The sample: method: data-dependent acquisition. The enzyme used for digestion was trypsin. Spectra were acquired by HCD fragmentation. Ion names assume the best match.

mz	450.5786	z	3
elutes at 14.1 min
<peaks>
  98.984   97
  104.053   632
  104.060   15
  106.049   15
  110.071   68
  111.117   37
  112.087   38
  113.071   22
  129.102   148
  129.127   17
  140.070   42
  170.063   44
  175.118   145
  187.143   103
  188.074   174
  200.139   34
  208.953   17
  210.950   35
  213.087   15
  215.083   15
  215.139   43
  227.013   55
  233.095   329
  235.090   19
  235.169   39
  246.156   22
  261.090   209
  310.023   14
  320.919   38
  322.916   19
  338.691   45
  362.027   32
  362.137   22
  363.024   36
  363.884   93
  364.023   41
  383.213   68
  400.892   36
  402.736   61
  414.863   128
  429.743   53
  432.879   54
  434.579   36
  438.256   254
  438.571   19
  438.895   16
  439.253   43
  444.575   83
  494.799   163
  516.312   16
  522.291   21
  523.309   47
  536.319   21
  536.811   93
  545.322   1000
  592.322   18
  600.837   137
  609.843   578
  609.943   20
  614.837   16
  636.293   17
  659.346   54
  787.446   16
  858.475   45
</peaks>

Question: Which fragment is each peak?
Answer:
| m/z | ion |
|---|---|
| 175.118 | y1 +R |
| 246.156 | y2 +A |
| 383.213 | y3 +H |
| 338.691 | y5 2+ +HR |
| 402.736 | y6 2+ +K |
| 438.256 | y7 2+ +A |
| 494.799 | y8 2+ +I |
| 545.322 | y9 2+ +T |
| 363.884 | y9 3+ |
| 609.843 | y10 2+ +E |
| 261.090 | b2 +ME |
| 362.137 | b3 +T |
| 522.291 | y4-NH3 |
| 659.346 | y5-NH3 |
| 787.446 | y6-NH3 |
| 858.475 | y7-NH3 |
| 429.743 | y7-NH3 2+ |
| 536.319 | y9-H2O 2+ |
| 536.811 | y9-NH3 2+ |
| 600.837 | y10-H2O 2+ |
| 233.095 | a2 |
| 444.575 | precursor-H2O 3+ |
| 187.143 | internal TI-CO |
| 200.139 | internal AK |
| 215.139 | internal TI |
| 104.053 | imm. M |
| 110.071 | imm. H |
| 112.087 | imm. R-NH3 |

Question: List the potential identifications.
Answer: METIAKHRHAR - 99%